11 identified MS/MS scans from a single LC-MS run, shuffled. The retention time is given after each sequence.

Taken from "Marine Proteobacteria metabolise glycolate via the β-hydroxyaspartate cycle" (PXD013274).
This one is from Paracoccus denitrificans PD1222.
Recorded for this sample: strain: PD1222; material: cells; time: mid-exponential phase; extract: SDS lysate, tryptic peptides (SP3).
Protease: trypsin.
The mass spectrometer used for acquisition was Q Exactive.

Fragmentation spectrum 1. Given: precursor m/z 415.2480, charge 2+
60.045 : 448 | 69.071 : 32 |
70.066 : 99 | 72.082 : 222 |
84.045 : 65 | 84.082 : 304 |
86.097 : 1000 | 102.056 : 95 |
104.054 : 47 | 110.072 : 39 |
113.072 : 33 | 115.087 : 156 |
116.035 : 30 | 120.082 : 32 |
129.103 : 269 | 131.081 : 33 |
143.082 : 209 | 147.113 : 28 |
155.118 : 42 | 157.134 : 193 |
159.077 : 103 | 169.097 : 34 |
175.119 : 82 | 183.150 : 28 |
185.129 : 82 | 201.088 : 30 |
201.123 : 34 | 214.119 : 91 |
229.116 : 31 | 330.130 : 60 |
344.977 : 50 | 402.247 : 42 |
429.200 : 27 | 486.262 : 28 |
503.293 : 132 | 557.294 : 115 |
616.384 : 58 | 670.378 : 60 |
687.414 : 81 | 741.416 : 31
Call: AAALTLNR
Reliability: very likely
Other contenders: AAALAKER - long shot
More than one sequence is compatible with the scan.
Peak annotations, taking the likeliest candidate:
60.045 : 448 = n/a | 69.071 : 32 = n/a |
70.066 : 99 = n/a | 72.082 : 222 = n/a |
84.045 : 65 = n/a | 84.082 : 304 = n/a |
86.097 : 1000 = L/I immonium | 102.056 : 95 = n/a |
104.054 : 47 = n/a | 110.072 : 39 = n/a |
113.072 : 33 = n/a | 115.087 : 156 = a(2) |
116.035 : 30 = n/a | 120.082 : 32 = n/a |
129.103 : 269 = n/a | 131.081 : 33 = n/a |
143.082 : 209 = b(2) | 147.113 : 28 = n/a |
155.118 : 42 = n/a | 157.134 : 193 = internal-AL-28 |
159.077 : 103 = n/a | 169.097 : 34 = n/a |
175.119 : 82 = y(1) | 183.150 : 28 = n/a |
185.129 : 82 = internal-AL | 201.088 : 30 = n/a |
201.123 : 34 = n/a | 214.119 : 91 = b(3) |
229.116 : 31 = n/a | 330.130 : 60 = n/a |
344.977 : 50 = n/a | 402.247 : 42 = y(3) |
429.200 : 27 = n/a | 486.262 : 28 = n/a |
503.293 : 132 = y(4) | 557.294 : 115 = n/a |
616.384 : 58 = y(5) | 670.378 : 60 = n/a |
687.414 : 81 = y(6) | 741.416 : 31 = n/a
RT: 27.9 min

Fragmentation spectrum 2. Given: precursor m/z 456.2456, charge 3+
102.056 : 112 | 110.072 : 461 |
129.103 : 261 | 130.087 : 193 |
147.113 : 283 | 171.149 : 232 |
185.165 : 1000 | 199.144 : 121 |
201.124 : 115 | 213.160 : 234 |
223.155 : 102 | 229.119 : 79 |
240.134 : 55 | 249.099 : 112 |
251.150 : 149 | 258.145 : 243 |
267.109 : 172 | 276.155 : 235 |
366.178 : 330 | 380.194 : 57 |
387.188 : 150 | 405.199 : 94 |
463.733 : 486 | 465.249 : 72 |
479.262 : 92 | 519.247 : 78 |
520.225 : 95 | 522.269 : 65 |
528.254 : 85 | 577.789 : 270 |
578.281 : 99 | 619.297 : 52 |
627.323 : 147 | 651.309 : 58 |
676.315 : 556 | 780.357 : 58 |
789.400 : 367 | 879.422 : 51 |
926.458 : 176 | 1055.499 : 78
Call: IVVEHLGVDEEK
Reliability: near certain
Peak annotations:
102.056 : 112 = E immonium | 110.072 : 461 = H immonium |
129.103 : 261 = y(1)-18 | 130.087 : 193 = y(1)-17 |
147.113 : 283 = y(1) | 171.149 : 232 = internal-VV-28 |
185.165 : 1000 = a(2) | 199.144 : 121 = internal-VV |
201.124 : 115 = internal-VE-28 | 213.160 : 234 = b(2) |
223.155 : 102 = internal-HL-28 | 229.119 : 79 = internal-VE |
240.134 : 55 = n/a | 249.099 : 112 = internal-EH-18 |
251.150 : 149 = internal-HL | 258.145 : 243 = y(2)-18 |
267.109 : 172 = internal-EH | 276.155 : 235 = y(2) |
366.178 : 330 = internal-VEH | 380.194 : 57 = internal-EHL |
387.188 : 150 = y(3)-18 | 405.199 : 94 = y(3) |
463.733 : 486 = y(8)(2+) | 465.249 : 72 = internal-VVEH |
479.262 : 92 = internal-VEHL | 519.247 : 78 = y(9)-18(2+) |
520.225 : 95 = y(4) | 522.269 : 65 = n/a |
528.254 : 85 = y(9)(2+) | 577.789 : 270 = y(10)(2+) |
578.281 : 99 = n/a | 619.297 : 52 = y(5) |
627.323 : 147 = y(11)(2+) | 651.309 : 58 = n/a |
676.315 : 556 = y(6) | 780.357 : 58 = n/a |
789.400 : 367 = y(7) | 879.422 : 51 = n/a |
926.458 : 176 = y(8) | 1055.499 : 78 = y(9)
RT: 37.5 min

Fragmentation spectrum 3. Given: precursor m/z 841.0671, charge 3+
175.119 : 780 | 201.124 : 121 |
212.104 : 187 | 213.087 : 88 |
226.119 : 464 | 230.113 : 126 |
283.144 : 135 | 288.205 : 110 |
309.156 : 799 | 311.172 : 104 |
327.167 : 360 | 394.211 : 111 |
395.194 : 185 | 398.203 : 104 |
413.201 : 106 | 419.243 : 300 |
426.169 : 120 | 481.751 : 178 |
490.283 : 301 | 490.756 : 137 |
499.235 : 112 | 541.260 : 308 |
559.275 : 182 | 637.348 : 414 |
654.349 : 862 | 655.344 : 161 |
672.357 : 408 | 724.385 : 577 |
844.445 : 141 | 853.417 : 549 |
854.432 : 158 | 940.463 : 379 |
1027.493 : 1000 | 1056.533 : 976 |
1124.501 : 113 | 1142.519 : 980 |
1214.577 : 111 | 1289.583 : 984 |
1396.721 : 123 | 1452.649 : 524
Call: QTVTELPQTAYFDSSESFAMIR
Reliability: near certain
Peak annotations:
175.119 : 780 = y(1) | 201.124 : 121 = internal-TV |
212.104 : 187 = b(2)-18 | 213.087 : 88 = b(2)-17 |
226.119 : 464 = internal-PQ | 230.113 : 126 = b(2) |
283.144 : 135 = n/a | 288.205 : 110 = y(2) |
309.156 : 799 = internal-PQT-18 | 311.172 : 104 = b(3)-18 |
327.167 : 360 = internal-PQT | 394.211 : 111 = n/a |
395.194 : 185 = n/a | 398.203 : 104 = internal-PQTA |
413.201 : 106 = b(4)-17 | 419.243 : 300 = y(3) |
426.169 : 120 = internal-YFD | 481.751 : 178 = n/a |
490.283 : 301 = y(4) | 490.756 : 137 = n/a |
499.235 : 112 = n/a | 541.260 : 308 = b(5)-18 |
559.275 : 182 = b(5) | 637.348 : 414 = y(5) |
654.349 : 862 = b(6)-18 | 655.344 : 161 = n/a |
672.357 : 408 = b(6) | 724.385 : 577 = y(6) |
844.445 : 141 = n/a | 853.417 : 549 = y(7) |
854.432 : 158 = n/a | 940.463 : 379 = y(8) |
1027.493 : 1000 = y(9) | 1056.533 : 976 = n/a |
1124.501 : 113 = y(10)-18 | 1142.519 : 980 = y(10) |
1214.577 : 111 = n/a | 1289.583 : 984 = y(11) |
1396.721 : 123 = n/a | 1452.649 : 524 = y(12)
RT: 104.7 min

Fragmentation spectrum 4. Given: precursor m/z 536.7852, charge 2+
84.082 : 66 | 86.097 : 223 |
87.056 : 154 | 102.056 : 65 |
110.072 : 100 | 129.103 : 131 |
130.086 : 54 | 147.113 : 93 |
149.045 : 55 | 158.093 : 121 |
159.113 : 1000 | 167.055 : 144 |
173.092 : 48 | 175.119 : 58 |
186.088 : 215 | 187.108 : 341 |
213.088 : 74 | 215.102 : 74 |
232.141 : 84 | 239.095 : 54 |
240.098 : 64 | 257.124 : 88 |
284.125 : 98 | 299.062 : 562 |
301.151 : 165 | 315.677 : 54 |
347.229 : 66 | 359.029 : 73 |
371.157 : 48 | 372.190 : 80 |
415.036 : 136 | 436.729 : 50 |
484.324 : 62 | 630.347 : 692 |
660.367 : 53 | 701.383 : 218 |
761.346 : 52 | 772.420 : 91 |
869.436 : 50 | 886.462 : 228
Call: SVNAAPGESLK
Reliability: near certain
Peak annotations:
84.082 : 66 = K-17 immonium | 86.097 : 223 = L/I immonium |
87.056 : 154 = N immonium | 102.056 : 65 = E immonium |
110.072 : 100 = n/a | 129.103 : 131 = y(1)-18 |
130.086 : 54 = y(1)-17 | 147.113 : 93 = y(1) |
149.045 : 55 = n/a | 158.093 : 121 = internal-NA-28 |
159.113 : 1000 = a(2) | 167.055 : 144 = n/a |
173.092 : 48 = n/a | 175.119 : 58 = n/a |
186.088 : 215 = internal-NA | 187.108 : 341 = b(2) |
213.088 : 74 = n/a | 215.102 : 74 = n/a |
232.141 : 84 = n/a | 239.095 : 54 = n/a |
240.098 : 64 = n/a | 257.124 : 88 = internal-NAA |
284.125 : 98 = b(3)-17 | 299.062 : 562 = n/a |
301.151 : 165 = b(3) | 315.677 : 54 = y(6)(2+) |
347.229 : 66 = y(3) | 359.029 : 73 = n/a |
371.157 : 48 = internal-PGES | 372.190 : 80 = b(4) |
415.036 : 136 = n/a | 436.729 : 50 = n/a |
484.324 : 62 = n/a | 630.347 : 692 = y(6) |
660.367 : 53 = n/a | 701.383 : 218 = y(7) |
761.346 : 52 = n/a | 772.420 : 91 = y(8) |
869.436 : 50 = y(9)-17 | 886.462 : 228 = y(9)
RT: 20.4 min

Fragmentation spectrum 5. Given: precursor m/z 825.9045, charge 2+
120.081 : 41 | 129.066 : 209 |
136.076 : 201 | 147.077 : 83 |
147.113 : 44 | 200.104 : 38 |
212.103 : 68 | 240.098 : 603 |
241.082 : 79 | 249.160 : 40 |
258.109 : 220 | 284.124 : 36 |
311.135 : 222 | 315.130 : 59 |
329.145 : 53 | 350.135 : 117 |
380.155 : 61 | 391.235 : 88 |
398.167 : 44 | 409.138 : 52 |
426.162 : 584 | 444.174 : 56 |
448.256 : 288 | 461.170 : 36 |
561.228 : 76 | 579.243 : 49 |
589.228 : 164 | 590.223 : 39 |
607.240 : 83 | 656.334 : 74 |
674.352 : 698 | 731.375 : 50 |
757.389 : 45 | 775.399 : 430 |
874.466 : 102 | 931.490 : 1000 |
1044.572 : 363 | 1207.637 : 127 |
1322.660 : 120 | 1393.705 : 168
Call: EQADYIGVTPEGPFK
Reliability: near certain
Peak annotations:
120.081 : 41 = F immonium | 129.066 : 209 = n/a |
136.076 : 201 = Y immonium | 147.077 : 83 = n/a |
147.113 : 44 = y(1) | 200.104 : 38 = internal-QA |
212.103 : 68 = n/a | 240.098 : 603 = b(2)-18 |
241.082 : 79 = b(2)-17 | 249.160 : 40 = n/a |
258.109 : 220 = b(2) | 284.124 : 36 = internal-PEG |
311.135 : 222 = b(3)-18 | 315.130 : 59 = internal-QAD |
329.145 : 53 = b(3) | 350.135 : 117 = internal-ADY |
380.155 : 61 = n/a | 391.235 : 88 = y(3) |
398.167 : 44 = n/a | 409.138 : 52 = n/a |
426.162 : 584 = b(4)-18 | 444.174 : 56 = b(4) |
448.256 : 288 = y(4) | 461.170 : 36 = n/a |
561.228 : 76 = n/a | 579.243 : 49 = a(5) |
589.228 : 164 = b(5)-18 | 590.223 : 39 = n/a |
607.240 : 83 = b(5) | 656.334 : 74 = y(6)-18 |
674.352 : 698 = y(6) | 731.375 : 50 = n/a |
757.389 : 45 = y(7)-18 | 775.399 : 430 = y(7) |
874.466 : 102 = y(8) | 931.490 : 1000 = y(9) |
1044.572 : 363 = y(10) | 1207.637 : 127 = y(11) |
1322.660 : 120 = y(12) | 1393.705 : 168 = y(13)
RT: 70.3 min

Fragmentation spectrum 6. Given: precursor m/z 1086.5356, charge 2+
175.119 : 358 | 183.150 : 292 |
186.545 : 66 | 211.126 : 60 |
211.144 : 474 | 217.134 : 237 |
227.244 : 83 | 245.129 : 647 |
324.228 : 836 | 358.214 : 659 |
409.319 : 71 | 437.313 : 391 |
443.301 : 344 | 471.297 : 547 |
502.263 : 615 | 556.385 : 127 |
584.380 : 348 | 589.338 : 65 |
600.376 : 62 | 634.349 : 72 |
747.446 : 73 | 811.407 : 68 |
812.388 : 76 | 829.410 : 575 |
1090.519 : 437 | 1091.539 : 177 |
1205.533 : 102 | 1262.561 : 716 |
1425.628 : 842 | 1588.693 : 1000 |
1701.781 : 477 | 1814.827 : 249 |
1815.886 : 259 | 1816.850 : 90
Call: FPILIYYGDNFPTEPTER
Reliability: near certain
Peak annotations:
175.119 : 358 = y(1) | 183.150 : 292 = internal-PI-28 |
186.545 : 66 = n/a | 211.126 : 60 = n/a |
211.144 : 474 = internal-PI | 217.134 : 237 = a(2) |
227.244 : 83 = n/a | 245.129 : 647 = b(2) |
324.228 : 836 = internal-PIL | 358.214 : 659 = b(3) |
409.319 : 71 = n/a | 437.313 : 391 = internal-PILI |
443.301 : 344 = a(4) | 471.297 : 547 = b(4) |
502.263 : 615 = y(4) | 556.385 : 127 = a(5) |
584.380 : 348 = b(5) | 589.338 : 65 = n/a |
600.376 : 62 = internal-PILIY | 634.349 : 72 = n/a |
747.446 : 73 = b(6) | 811.407 : 68 = n/a |
812.388 : 76 = y(7)-17 | 829.410 : 575 = y(7) |
1090.519 : 437 = y(9) | 1091.539 : 177 = n/a |
1205.533 : 102 = n/a | 1262.561 : 716 = y(11) |
1425.628 : 842 = y(12) | 1588.693 : 1000 = y(13) |
1701.781 : 477 = y(14) | 1814.827 : 249 = n/a |
1815.886 : 259 = n/a | 1816.850 : 90 = n/a
RT: 110.9 min

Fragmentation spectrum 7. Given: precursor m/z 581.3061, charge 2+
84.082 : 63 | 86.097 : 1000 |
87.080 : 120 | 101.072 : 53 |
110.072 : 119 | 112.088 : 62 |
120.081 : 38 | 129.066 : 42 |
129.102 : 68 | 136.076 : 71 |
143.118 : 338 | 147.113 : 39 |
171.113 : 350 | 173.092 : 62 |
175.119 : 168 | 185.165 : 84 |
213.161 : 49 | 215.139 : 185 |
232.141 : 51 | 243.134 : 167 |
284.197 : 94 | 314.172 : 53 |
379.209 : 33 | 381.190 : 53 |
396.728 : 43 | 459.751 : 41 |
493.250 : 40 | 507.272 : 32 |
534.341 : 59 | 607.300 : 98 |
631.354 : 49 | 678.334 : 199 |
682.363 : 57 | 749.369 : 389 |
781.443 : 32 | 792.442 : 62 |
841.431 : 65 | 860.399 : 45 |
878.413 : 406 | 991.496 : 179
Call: AVIEAANNFGR
Reliability: near certain
Peak annotations:
84.082 : 63 = n/a | 86.097 : 1000 = L/I immonium |
87.080 : 120 = n/a | 101.072 : 53 = n/a |
110.072 : 119 = n/a | 112.088 : 62 = R-17 immonium |
120.081 : 38 = F immonium | 129.066 : 42 = n/a |
129.102 : 68 = n/a | 136.076 : 71 = n/a |
143.118 : 338 = a(2) | 147.113 : 39 = n/a |
171.113 : 350 = b(2) | 173.092 : 62 = n/a |
175.119 : 168 = y(1) | 185.165 : 84 = internal-VI-28 |
213.161 : 49 = internal-VI | 215.139 : 185 = internal-IE-28 |
232.141 : 51 = y(2) | 243.134 : 167 = internal-IE |
284.197 : 94 = b(3) | 314.172 : 53 = internal-IEA |
379.209 : 33 = y(3) | 381.190 : 53 = n/a |
396.728 : 43 = n/a | 459.751 : 41 = n/a |
493.250 : 40 = y(4) | 507.272 : 32 = n/a |
534.341 : 59 = n/a | 607.300 : 98 = y(5) |
631.354 : 49 = n/a | 678.334 : 199 = y(6) |
682.363 : 57 = n/a | 749.369 : 389 = y(7) |
781.443 : 32 = n/a | 792.442 : 62 = n/a |
841.431 : 65 = n/a | 860.399 : 45 = y(8)-18 |
878.413 : 406 = y(8) | 991.496 : 179 = y(9)
RT: 39.7 min

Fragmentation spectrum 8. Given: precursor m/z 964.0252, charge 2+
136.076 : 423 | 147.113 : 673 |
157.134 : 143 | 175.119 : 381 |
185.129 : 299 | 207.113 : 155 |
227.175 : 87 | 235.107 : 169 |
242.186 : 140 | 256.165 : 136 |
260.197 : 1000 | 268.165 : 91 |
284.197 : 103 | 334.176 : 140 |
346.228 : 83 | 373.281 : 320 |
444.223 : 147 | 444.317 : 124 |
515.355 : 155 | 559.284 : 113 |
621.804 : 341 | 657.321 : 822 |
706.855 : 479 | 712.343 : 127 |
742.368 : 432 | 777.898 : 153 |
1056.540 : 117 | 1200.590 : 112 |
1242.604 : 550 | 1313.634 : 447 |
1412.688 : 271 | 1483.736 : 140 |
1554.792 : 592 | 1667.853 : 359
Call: ALVADVDRTDADAVAAILK
Reliability: near certain
Peak annotations:
136.076 : 423 = n/a | 147.113 : 673 = y(1) |
157.134 : 143 = a(2) | 175.119 : 381 = n/a |
185.129 : 299 = b(2) | 207.113 : 155 = n/a |
227.175 : 87 = internal-IL | 235.107 : 169 = n/a |
242.186 : 140 = y(2)-18 | 256.165 : 136 = internal-AAI |
260.197 : 1000 = y(2) | 268.165 : 91 = n/a |
284.197 : 103 = b(3) | 334.176 : 140 = n/a |
346.228 : 83 = n/a | 373.281 : 320 = y(3) |
444.223 : 147 = internal-RTDA | 444.317 : 124 = y(4) |
515.355 : 155 = y(5) | 559.284 : 113 = n/a |
621.804 : 341 = b(12)(2+) | 657.321 : 822 = b(13)(2+) |
706.855 : 479 = b(14)(2+) | 712.343 : 127 = n/a |
742.368 : 432 = b(15)(2+) | 777.898 : 153 = b(16)(2+) |
1056.540 : 117 = b(10) | 1200.590 : 112 = n/a |
1242.604 : 550 = b(12) | 1313.634 : 447 = b(13) |
1412.688 : 271 = b(14) | 1483.736 : 140 = b(15) |
1554.792 : 592 = b(16) | 1667.853 : 359 = b(17)
RT: 90.1 min

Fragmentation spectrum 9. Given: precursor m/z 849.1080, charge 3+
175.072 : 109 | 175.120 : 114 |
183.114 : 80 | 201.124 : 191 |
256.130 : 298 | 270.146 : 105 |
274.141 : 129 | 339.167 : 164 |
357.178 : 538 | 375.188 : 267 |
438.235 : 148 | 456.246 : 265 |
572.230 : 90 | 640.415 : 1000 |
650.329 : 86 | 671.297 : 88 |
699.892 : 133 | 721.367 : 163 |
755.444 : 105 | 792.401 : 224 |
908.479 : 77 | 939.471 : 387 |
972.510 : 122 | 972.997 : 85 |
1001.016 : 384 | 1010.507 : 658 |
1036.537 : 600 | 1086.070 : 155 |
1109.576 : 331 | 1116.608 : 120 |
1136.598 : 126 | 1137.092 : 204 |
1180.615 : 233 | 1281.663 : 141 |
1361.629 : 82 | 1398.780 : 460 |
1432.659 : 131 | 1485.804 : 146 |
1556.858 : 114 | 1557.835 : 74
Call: SSVTVAGGAMQASPGKDFVDPILAAR
Reliability: near certain
Peak annotations:
175.072 : 109 = b(2) | 175.120 : 114 = y(1) |
183.114 : 80 = internal-VT-18 | 201.124 : 191 = internal-VT |
256.130 : 298 = b(3)-18 | 270.146 : 105 = n/a |
274.141 : 129 = b(3) | 339.167 : 164 = n/a |
357.178 : 538 = b(4)-18 | 375.188 : 267 = b(4) |
438.235 : 148 = n/a | 456.246 : 265 = b(5)-18 |
572.230 : 90 = n/a | 640.415 : 1000 = y(6) |
650.329 : 86 = n/a | 671.297 : 88 = n/a |
699.892 : 133 = y(13)(2+) | 721.367 : 163 = n/a |
755.444 : 105 = y(7) | 792.401 : 224 = n/a |
908.479 : 77 = y(17)(2+) | 939.471 : 387 = n/a |
972.510 : 122 = y(19)(2+) | 972.997 : 85 = n/a |
1001.016 : 384 = y(20)(2+) | 1010.507 : 658 = n/a |
1036.537 : 600 = y(21)(2+) | 1086.070 : 155 = y(22)(2+) |
1109.576 : 331 = n/a | 1116.608 : 120 = y(10) |
1136.598 : 126 = y(23)(2+) | 1137.092 : 204 = y(23)(2+) M+1 |
1180.615 : 233 = n/a | 1281.663 : 141 = n/a |
1361.629 : 82 = n/a | 1398.780 : 460 = y(13) |
1432.659 : 131 = n/a | 1485.804 : 146 = y(14) |
1556.858 : 114 = y(15) | 1557.835 : 74 = n/a
Looks chimeric with: GGSDTTAVAFAAAFGAER (2+), giving 650.329 = y(6), 721.367 = y(7), 792.401 = y(8), 939.471 = y(9), 1010.507 = y(10), 1109.576 = y(11), 1180.615 = y(12), 1281.663 = y(13)
RT: 86.3 min

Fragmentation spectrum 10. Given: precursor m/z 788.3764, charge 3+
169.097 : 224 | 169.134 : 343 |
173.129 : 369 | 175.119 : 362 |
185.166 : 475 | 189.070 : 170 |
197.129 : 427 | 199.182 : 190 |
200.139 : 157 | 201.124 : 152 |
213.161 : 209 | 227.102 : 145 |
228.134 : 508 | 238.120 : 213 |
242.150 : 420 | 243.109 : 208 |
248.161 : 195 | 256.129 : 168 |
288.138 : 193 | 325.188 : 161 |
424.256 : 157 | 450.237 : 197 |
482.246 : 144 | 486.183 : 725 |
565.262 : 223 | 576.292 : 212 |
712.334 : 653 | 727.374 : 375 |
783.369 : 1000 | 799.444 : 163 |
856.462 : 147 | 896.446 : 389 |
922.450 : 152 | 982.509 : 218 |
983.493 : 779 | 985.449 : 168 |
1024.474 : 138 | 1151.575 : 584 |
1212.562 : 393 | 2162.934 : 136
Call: AGVPVMTAPEGSDPASLAFDAMTK
Reliability: very likely
Peak annotations:
169.097 : 224 = internal-AP | 169.134 : 343 = internal-VP-28 |
173.129 : 369 = internal-SL-28 | 175.119 : 362 = n/a |
185.166 : 475 = n/a | 189.070 : 170 = n/a |
197.129 : 427 = internal-VP | 199.182 : 190 = n/a |
200.139 : 157 = a(3) | 201.124 : 152 = internal-SL |
213.161 : 209 = n/a | 227.102 : 145 = internal-PE |
228.134 : 508 = b(3) | 238.120 : 213 = internal-PAS-18 |
242.150 : 420 = n/a | 243.109 : 208 = n/a |
248.161 : 195 = y(2) | 256.129 : 168 = internal-PAS |
288.138 : 193 = n/a | 325.188 : 161 = b(4) |
424.256 : 157 = b(5) | 450.237 : 197 = y(4) |
482.246 : 144 = n/a | 486.183 : 725 = internal-PEGSD |
565.262 : 223 = y(5) | 576.292 : 212 = y(11)(2+) |
712.334 : 653 = y(6) | 727.374 : 375 = b(8) |
783.369 : 1000 = y(7) | 799.444 : 163 = n/a |
856.462 : 147 = n/a | 896.446 : 389 = y(8) |
922.450 : 152 = n/a | 982.509 : 218 = n/a |
983.493 : 779 = y(9) | 985.449 : 168 = n/a |
1024.474 : 138 = n/a | 1151.575 : 584 = y(11) |
1212.562 : 393 = b(13) | 2162.934 : 136 = n/a
RT: 105.3 min

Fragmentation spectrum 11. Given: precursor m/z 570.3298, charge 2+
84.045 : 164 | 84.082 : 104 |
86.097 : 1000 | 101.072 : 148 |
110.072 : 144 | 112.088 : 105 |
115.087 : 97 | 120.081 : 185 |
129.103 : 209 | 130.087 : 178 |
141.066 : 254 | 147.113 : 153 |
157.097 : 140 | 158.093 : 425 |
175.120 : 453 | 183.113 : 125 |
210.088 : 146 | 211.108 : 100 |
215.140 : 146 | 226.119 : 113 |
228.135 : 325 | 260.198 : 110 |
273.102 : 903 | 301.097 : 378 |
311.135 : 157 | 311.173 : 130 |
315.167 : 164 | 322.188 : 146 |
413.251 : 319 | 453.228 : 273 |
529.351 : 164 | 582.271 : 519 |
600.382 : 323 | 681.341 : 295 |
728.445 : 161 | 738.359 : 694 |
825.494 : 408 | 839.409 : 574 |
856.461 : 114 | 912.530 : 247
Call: LNSPQAGLALR
Reliability: near certain
Peak annotations:
84.045 : 164 = Q-17 immonium | 84.082 : 104 = n/a |
86.097 : 1000 = L/I immonium | 101.072 : 148 = Q immonium |
110.072 : 144 = n/a | 112.088 : 105 = R-17 immonium |
115.087 : 97 = n/a | 120.081 : 185 = n/a |
129.103 : 209 = n/a | 130.087 : 178 = n/a |
141.066 : 254 = n/a | 147.113 : 153 = n/a |
157.097 : 140 = n/a | 158.093 : 425 = y(1)-17 |
175.120 : 453 = y(1) | 183.113 : 125 = n/a |
210.088 : 146 = n/a | 211.108 : 100 = b(2)-17 |
215.140 : 146 = n/a | 226.119 : 113 = n/a |
228.135 : 325 = b(2) | 260.198 : 110 = n/a |
273.102 : 903 = n/a | 301.097 : 378 = n/a |
311.135 : 157 = n/a | 311.173 : 130 = n/a |
315.167 : 164 = b(3) | 322.188 : 146 = n/a |
413.251 : 319 = y(8)(2+) | 453.228 : 273 = n/a |
529.351 : 164 = y(5) | 582.271 : 519 = n/a |
600.382 : 323 = y(6) | 681.341 : 295 = n/a |
728.445 : 161 = y(7) | 738.359 : 694 = n/a |
825.494 : 408 = y(8) | 839.409 : 574 = n/a |
856.461 : 114 = n/a | 912.530 : 247 = y(9)
RT: 44.9 min